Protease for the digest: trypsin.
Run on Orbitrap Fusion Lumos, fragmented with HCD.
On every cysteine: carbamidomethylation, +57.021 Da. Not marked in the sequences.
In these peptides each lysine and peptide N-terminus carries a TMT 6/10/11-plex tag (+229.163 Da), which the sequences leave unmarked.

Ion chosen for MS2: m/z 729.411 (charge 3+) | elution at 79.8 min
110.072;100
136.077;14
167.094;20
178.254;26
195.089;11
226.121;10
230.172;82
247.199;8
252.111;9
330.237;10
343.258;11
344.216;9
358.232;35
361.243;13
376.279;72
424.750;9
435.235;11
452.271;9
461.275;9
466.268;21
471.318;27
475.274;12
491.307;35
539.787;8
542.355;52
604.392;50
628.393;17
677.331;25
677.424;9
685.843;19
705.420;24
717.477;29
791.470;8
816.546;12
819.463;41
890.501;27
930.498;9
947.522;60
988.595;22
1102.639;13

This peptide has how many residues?
16 residues long.

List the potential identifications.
{"QIAYNAGHNGDVILDK": 0.99}

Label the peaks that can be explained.
110.072 = H immonium | 136.077 = Y immonium | 167.094 = internal-GH-CO | 195.089 = internal-GH | 230.172 = tag ion | 252.111 = internal-HN | 330.237 = a1 | 358.232 = b1 | 376.279 = y1 | 471.318 = b2 | 491.307 = y2 | 542.355 = b3 | 604.392 = y3 | 677.331 = b11-NH3^2 | 677.424 = a4 | 685.843 = b11^2 | 705.420 = b4 | 717.477 = y4 | 791.470 = a5 | 816.546 = y5 | 819.463 = b5 | 890.501 = b6 | 930.498 = b7-NH3 | 947.522 = b7 | 988.595 = y7 | 1102.639 = y8

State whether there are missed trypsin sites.
None were missed.